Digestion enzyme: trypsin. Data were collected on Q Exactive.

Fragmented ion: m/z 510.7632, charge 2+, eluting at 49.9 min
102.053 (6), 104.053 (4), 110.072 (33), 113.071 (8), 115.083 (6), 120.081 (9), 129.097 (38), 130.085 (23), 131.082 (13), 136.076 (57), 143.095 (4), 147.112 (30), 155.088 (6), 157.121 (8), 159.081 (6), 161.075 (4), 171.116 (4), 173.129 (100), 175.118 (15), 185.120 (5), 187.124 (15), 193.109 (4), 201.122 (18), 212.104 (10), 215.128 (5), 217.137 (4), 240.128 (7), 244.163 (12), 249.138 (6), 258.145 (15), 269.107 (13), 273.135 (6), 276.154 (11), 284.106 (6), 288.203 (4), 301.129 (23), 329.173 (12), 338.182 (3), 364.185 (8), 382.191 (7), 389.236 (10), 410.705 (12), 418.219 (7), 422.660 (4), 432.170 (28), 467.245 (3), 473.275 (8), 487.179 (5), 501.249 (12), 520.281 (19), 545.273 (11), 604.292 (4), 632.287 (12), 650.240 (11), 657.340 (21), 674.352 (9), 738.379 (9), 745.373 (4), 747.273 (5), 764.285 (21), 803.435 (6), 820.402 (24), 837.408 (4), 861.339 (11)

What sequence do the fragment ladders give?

In neutral form, the 2+ precursor at m/z 510.7632 has a mass of 1019.512 Da.

The y-ion series, read from the C-terminus, with a start of 19.018 (water plus a proton):
y1 147.112: +128.094 = K
y2 276.154: +129.042 = E
y3 389.236: +113.082 = L/I
y4 520.281: +131.045 = M
y5 657.340: +137.059 = H
y6 820.402: +163.062 = Y
Going from the last y ion to the whole peptide (MH+): 200.12 = a gap (could be L/I + S, or T + V, in either order)

b ions read from the N-terminal end; the starting point is a proton (1.007):
b2 201.122: +200.115 = a gap (could be L/I + S, or T + V, in either order)
b3 364.185: +163.063 = Y
b4 501.249: +137.064 = H
b5 632.287: +131.038 = M
b6 745.373: +113.086 = L/I
Whole peptide (MH+, less water) minus the last b ion: 257.14 = a gap (could be A + W, or E + K, or R + T, in either order)

Partial sequence: {200.115}YHMLEK. L is written for L/I.

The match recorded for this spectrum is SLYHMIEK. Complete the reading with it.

200.115 Da is SL, whose residues add up to 200.116.
Its calculated mass is 1019.511 Da, and the precursor gives 1019.512.

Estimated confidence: secure, 99%
Labelled peaks: 173.129 = a2, 136.076 = Imm-Y, 110.072 = Imm-H, 147.112 = y1, 432.170 = int. YHM, 820.402 = y6, 301.129 = int. YH, 130.085 = y1-NH3, 657.340 = y5, 520.281 = y4, 201.122 = b2, 258.145 = y2-H2O, 269.107 = int. HM, 410.705 = y6(2+), 329.173 = y5(2+), 501.249 = b4, 632.287 = b5, 276.154 = y2, 389.236 = y3, 364.185 = b3, 382.191 = int. HMI, 273.135 = int. YH-CO, 745.373 = b6, 104.053 = Imm-M, 604.292 = a5, 467.245 = y7(2+)